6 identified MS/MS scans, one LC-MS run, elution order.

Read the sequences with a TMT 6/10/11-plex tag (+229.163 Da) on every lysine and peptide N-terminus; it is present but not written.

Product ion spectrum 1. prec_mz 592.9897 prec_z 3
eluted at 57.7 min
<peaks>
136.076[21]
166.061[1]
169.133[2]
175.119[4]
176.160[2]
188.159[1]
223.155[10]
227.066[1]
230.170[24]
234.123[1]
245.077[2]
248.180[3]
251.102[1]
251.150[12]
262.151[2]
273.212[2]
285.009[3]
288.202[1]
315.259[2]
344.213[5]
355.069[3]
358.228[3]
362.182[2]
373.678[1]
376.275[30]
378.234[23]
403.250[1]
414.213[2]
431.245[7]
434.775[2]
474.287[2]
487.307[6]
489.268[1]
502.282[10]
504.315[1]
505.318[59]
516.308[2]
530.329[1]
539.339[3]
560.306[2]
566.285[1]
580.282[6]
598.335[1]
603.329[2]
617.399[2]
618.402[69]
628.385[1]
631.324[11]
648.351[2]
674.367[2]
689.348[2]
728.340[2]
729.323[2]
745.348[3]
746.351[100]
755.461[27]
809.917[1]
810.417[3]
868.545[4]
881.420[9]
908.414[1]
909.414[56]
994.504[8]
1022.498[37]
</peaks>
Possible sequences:
* NSAEDYLHLEK (firm)
Fragment ions: immonium Y 136.08; LH-CO internal 223.16; ED-H2O internal 227.07; cleaved tag 230.17; ED internal 245.08; LH internal 251.15; b1 344.21; y1 376.28; y4^2 378.23; a2 403.25; YLH internal 414.21; b2 431.25; y5^2 434.78; a3 474.29; y2-H2O 487.31; b3 502.28; y2 505.32; y6^2 516.31; b8^2 580.28; a4 603.33; y3 618.40; b4 631.32; b5-H2O 728.34; b5-NH3 729.32; b5 746.35; y4 755.46; y5 868.55; a6 881.42; b6 909.41; a7 994.50; b7 1022.50

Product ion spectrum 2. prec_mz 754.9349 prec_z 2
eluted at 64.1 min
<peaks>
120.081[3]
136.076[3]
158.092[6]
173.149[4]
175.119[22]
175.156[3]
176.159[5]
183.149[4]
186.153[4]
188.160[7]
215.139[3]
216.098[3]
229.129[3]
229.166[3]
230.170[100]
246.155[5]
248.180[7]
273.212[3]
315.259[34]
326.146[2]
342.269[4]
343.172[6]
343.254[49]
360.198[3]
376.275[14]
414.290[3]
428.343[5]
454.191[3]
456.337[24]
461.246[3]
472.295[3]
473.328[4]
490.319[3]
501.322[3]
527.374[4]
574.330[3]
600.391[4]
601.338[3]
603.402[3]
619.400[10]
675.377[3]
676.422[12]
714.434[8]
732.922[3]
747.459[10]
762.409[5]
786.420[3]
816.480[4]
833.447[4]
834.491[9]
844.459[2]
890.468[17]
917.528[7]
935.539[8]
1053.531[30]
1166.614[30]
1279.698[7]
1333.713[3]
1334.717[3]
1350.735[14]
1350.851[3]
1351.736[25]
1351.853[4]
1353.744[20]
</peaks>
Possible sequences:
* IIYGASTLTNAR (firm)
Fragment ions: immonium Y 136.08; y1-NH3 158.09; y1 175.12; TL internal 215.14; TN internal 216.10; y2-NH3 229.13; cleaved tag 230.17; y2 246.16; a1 315.26; y3-NH3 343.17; b1 343.25; y3 360.20; a2 428.34; b2 456.34; y4 461.25; y5 574.33; b3 619.40; y6 675.38; b4 676.42; b5 747.46; y7 762.41; b6-H2O 816.48; y8 833.45; b6 834.49; y9 890.47; b7-H2O 917.53; b7 935.54; y10 1053.53; y11 1166.61

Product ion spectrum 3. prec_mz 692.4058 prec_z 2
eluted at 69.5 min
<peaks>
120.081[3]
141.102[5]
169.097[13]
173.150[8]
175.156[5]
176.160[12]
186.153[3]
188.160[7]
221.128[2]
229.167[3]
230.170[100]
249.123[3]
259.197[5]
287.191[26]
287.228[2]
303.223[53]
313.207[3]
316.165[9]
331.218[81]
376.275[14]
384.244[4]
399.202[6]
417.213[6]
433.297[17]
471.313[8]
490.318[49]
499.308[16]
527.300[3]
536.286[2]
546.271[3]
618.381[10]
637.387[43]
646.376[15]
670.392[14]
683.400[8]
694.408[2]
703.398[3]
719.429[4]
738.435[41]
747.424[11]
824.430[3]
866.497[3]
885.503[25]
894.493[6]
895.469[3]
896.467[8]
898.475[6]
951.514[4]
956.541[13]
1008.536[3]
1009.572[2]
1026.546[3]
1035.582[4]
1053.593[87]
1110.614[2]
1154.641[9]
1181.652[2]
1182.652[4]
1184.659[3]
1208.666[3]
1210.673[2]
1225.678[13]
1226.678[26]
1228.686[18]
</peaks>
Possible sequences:
* TPAFTFGGK (firm)
Fragment ions: immonium F 120.08; PA-CO internal 141.10; PA internal 169.10; FT-CO internal 221.13; cleaved tag 230.17; FT internal 249.12; a1 303.22; PAF internal 316.17; b1 331.22; y1 376.28; PAFT internal 417.21; y2 433.30; a3 471.31; y3 490.32; b3 499.31; y8^2 527.30; a4 618.38; y4 637.39; b4 646.38; p-H2O^2 683.40; a5 719.43; y5 738.44; b5 747.42; a6 866.50; y6 885.50; b6 894.49; b7 951.51; y7 956.54; b8 1008.54; y8-H2O 1035.58; y8 1053.59

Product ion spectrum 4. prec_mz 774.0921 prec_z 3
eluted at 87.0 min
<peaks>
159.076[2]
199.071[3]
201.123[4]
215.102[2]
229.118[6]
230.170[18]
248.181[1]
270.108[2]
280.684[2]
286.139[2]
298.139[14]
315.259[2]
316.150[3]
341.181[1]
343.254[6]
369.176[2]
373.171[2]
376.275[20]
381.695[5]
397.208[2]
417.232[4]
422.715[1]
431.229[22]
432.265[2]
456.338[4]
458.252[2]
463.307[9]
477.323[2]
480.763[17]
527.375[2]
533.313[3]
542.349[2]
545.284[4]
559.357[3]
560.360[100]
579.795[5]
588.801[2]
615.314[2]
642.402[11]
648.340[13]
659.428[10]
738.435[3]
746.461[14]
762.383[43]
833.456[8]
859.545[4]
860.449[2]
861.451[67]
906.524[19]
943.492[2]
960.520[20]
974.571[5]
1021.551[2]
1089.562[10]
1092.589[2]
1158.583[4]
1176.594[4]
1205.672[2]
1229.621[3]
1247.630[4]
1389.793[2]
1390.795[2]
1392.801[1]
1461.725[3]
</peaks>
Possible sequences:
* TTTDNVVESAVDISVPSK (firm)
Fragment ions: SA internal 159.08; IS internal 201.12; VD internal 215.10; VE internal 229.12; cleaved tag 230.17; y3^2 280.68; AVD internal 286.14; VES-H2O internal 298.14; VES internal 316.15; SAVD internal 373.17; y1 376.28; b2 432.27; y2 463.31; b3 533.31; y3-H2O 542.35; y3 560.36; y4-NH3 642.40; b4 648.34; y4 659.43; y5 746.46; b5 762.38; a6 833.46; y6 859.55; b6 861.45; b7-NH3 943.49; b7 960.52; y7 974.57; b8 1089.56; b9-H2O 1158.58; b9 1176.59; b10-H2O 1229.62; b10 1247.63; b12 1461.73
Likely also present: LLADPAGGFTK/2 at m/z 774.46, with b2 456.34; y2 477.32; b3 527.38; y5 738.44; y7 906.52; y8 1021.55; y9 1092.59; y10 1205.67

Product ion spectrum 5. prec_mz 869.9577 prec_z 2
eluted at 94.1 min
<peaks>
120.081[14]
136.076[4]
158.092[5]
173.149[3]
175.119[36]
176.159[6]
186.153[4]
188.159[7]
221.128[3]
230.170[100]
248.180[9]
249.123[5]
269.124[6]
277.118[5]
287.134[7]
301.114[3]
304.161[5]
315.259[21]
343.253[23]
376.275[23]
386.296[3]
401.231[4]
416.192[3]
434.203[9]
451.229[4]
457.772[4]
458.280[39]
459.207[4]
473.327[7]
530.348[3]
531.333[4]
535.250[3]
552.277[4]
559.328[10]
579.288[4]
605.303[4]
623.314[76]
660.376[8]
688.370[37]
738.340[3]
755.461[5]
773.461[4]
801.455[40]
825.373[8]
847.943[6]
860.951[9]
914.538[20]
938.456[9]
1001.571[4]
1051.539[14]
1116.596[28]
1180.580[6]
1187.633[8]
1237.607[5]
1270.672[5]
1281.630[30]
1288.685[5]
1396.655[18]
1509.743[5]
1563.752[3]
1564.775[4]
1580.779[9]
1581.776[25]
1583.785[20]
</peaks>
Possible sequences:
* IDTELLSDATFER (firm)
Fragment ions: immonium F 120.08; y1-NH3 158.09; y1 175.12; TF-CO internal 221.13; cleaved tag 230.17; TF internal 249.12; FE internal 277.12; y2-NH3 287.13; y2 304.16; a1 315.26; b1 343.25; y3-NH3 434.20; y3 451.23; b2 458.28; DTEL internal 459.21; a3 531.33; y4-NH3 535.25; y4 552.28; b3 559.33; y5-H2O 605.30; y5 623.31; a4 660.38; b4 688.37; y6 738.34; a5 773.46; b5 801.46; y7 825.37; p-H2O^2 860.95; b6 914.54; y8 938.46; b7 1001.57; y9 1051.54; b8 1116.60; y10 1180.58; b9 1187.63; b10-H2O 1270.67; y11 1281.63; b10 1288.69; y12 1396.66

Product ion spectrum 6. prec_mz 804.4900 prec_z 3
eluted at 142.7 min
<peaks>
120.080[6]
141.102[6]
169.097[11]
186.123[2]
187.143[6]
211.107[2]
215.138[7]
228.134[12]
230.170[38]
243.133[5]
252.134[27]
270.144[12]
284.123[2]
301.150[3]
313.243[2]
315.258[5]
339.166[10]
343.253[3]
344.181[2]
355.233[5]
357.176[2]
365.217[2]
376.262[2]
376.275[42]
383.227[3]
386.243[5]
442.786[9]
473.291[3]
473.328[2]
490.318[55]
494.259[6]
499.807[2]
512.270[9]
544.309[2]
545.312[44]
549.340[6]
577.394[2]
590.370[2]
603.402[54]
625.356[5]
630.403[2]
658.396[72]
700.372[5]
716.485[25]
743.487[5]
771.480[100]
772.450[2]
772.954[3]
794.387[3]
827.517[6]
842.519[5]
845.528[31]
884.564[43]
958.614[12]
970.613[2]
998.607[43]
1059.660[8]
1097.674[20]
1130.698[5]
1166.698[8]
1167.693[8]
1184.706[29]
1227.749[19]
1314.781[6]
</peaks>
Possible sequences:
* LSDIIINVSPATIELLNK (firm)
Fragment ions: PA-CO internal 141.10; PA internal 169.10; TI-CO internal 187.14; TI internal 215.14; IN internal 228.13; cleaved tag 230.17; IE internal 243.13; PAT-H2O internal 252.13; PAT internal 270.14; NVS internal 301.15; a1 315.26; b1 343.25; TIE internal 344.18; SPAT internal 357.18; y1 376.28; PATI internal 383.23; y2-NH3 473.29; y2 490.32; PATIE internal 512.27; b3 545.31; y3 603.40; PATIEL internal 625.36; a4 630.40; b4 658.40; y4 716.49; a5 743.49; b5 771.48; y5-H2O 827.52; y5 845.53; b6 884.56; y6 958.61; a7 970.61; b7 998.61; y7 1059.66; b8 1097.67; y8 1130.70; b9-H2O 1166.70; b9-H2O 13C 1167.69; b9 1184.71; y9 1227.75; y10 1314.78

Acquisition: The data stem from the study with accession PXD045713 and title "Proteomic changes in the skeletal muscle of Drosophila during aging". Derived from Drosophila melanogaster. The digest was prepared with trypsin. Peptides were fragmented with HCD and the spectra were recorded on Orbitrap Fusion.